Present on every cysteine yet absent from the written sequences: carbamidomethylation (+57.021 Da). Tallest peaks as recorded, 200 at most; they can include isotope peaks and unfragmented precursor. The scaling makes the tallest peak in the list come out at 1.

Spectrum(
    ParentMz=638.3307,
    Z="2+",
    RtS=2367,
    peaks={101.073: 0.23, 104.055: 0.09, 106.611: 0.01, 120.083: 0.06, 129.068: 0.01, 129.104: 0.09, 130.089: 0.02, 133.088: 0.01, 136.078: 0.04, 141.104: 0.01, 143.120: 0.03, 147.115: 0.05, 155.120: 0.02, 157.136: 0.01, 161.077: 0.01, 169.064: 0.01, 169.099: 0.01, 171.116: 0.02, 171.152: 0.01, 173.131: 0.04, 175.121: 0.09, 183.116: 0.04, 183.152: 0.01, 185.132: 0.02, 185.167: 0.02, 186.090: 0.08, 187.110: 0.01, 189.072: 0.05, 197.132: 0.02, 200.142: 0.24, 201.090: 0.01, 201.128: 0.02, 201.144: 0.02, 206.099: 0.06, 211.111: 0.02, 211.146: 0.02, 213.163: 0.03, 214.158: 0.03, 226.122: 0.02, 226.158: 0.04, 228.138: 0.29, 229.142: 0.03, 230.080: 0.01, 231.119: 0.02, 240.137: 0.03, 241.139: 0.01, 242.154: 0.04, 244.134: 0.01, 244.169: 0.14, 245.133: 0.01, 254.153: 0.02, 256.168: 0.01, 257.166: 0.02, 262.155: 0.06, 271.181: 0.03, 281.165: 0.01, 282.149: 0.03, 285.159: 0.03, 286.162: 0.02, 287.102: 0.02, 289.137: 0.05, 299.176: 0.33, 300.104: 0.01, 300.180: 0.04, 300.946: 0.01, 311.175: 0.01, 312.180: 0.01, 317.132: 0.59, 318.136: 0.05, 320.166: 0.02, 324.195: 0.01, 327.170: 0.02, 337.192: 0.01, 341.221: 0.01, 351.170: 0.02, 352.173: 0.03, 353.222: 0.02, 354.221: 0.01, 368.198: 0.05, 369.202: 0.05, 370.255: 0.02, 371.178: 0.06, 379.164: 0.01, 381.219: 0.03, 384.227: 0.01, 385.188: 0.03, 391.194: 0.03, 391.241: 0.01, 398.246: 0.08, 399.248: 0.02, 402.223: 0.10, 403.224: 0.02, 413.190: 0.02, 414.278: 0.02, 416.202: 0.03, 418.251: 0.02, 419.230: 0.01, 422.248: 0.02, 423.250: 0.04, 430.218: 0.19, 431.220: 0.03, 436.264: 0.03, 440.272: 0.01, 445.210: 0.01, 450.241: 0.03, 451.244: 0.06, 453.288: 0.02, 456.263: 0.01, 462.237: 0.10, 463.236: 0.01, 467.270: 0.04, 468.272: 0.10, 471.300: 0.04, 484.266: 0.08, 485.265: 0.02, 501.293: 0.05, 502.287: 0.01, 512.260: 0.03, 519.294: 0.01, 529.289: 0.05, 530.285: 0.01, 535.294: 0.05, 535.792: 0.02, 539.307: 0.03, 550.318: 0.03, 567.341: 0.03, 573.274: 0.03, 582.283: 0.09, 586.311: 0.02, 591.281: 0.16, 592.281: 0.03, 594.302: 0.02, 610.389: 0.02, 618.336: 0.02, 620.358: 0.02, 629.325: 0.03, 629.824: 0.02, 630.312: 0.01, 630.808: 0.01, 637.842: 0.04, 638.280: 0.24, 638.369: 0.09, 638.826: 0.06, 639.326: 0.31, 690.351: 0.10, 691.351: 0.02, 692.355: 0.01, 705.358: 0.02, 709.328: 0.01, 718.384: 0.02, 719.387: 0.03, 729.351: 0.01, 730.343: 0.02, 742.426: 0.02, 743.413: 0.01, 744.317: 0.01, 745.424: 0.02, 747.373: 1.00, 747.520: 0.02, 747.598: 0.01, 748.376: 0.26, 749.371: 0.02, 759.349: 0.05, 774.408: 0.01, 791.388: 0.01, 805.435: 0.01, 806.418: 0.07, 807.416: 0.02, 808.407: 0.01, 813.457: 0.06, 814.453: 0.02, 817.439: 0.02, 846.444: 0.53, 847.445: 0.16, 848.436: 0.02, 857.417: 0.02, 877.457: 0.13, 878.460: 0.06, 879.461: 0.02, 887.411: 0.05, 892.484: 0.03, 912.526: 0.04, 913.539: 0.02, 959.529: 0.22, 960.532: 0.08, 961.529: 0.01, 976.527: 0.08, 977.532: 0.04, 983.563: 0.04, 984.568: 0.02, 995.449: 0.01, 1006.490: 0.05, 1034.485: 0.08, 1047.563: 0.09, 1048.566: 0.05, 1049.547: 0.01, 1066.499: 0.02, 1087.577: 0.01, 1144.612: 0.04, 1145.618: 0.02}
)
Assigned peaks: [(101.073, "imm Q"), (104.055, "imm M"), (161.077, "a(2)"), (175.121, "y(1)"), (185.167, "int(LV-CO)"), (186.090, "int(GQ)"), (189.072, "b(2)"), (201.090, "int(EA)"), (213.163, "int(LV)"), (214.158, "int(QL-CO)"), (242.154, "int(QL)"), (256.168, "int(VGV)"), (289.137, "a(3)"), (300.104, "b(3)-NH3"), (317.132, "b(3)"), (318.136, "b(3) isotope"), (341.221, "int(QLV)"), (402.223, "a(4)"), (403.224, "a(4) isotope"), (413.190, "b(4)-NH3"), (430.218, "b(4)"), (431.220, "b(4) isotope"), (445.210, "y(4)-NH3"), (462.237, "y(4)"), (463.236, "y(4) isotope"), (501.293, "a(5)"), (512.260, "b(5)-NH3"), (529.289, "b(5)"), (535.294, "y(10)-H2O++"), (535.792, "y(10)-H2O++ isotope"), (573.274, "y(5)-H2O"), (586.311, "b(6)"), (591.281, "y(5)"), (592.281, "y(5) isotope"), (629.325, "prec-H2O++"), (629.824, "prec-H2O++ isotope"), (690.351, "y(6)"), (691.351, "y(6) isotope"), (692.355, "y(6) 2nd isotope"), (730.343, "y(7)-NH3"), (747.373, "y(7)"), (748.376, "y(7) isotope"), (846.444, "y(8)"), (847.445, "y(8) isotope"), (959.529, "y(9)"), (960.532, "y(9) isotope"), (961.529, "y(9) 2nd isotope"), (1144.612, "y(11)"), (1145.618, "y(11) isotope")]
Proposed peptide: MGQLVGVEASER
Estimated confidence: 0.99
Modified residues: none | Molecular formula: C52H90N16O19S | Precursor error: +14.1 ppm | Bonds covered: 9 of 11 | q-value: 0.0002 | Taxon: Brochothrix thermosphacta
Apparently also in the isolation window: NLAVASTM[Oxidation]GPGLK (2+), giving y(1) 147.115, b(2) 228.138, b(3) 299.176, b(4) 398.246, y(4) 414.278, y(5) 471.300, y(6) 618.336, y(7) 719.387, y(8) 806.418, y(9) 877.457, y(10) 976.527, y(11) 1047.563

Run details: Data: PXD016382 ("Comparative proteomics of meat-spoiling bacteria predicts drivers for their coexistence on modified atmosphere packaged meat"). Recorded for this sample: material: bacterial cells; medium: meat simulation medium; time: exponential growth phase. The peptides come from proteins digested with trypsin. Tandem mass spectra were obtained on Q Exactive HF-X by means of HCD fragmentation.